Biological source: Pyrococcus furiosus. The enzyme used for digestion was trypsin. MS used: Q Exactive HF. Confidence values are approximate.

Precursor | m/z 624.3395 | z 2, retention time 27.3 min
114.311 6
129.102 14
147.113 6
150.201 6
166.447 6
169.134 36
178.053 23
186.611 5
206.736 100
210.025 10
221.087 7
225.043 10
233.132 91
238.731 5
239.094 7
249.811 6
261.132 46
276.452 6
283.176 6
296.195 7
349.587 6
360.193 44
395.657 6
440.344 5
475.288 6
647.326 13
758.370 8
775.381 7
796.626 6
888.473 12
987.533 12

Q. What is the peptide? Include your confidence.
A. {"M(+15.99)IVLQGDTLNK": "near certain, 99%"}

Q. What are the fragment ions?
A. 129.102: y1-H2O, 147.113: y1, 233.132: a2, 296.195: b3-CH4SO, 360.193: b3, 475.288: y4, 647.326: y6, 758.370: y7-NH3, 775.381: y7, 888.473: y8, 987.533: b9

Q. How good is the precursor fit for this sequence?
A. The error is +4.3 ppm, given a calculated m/z of 624.3368.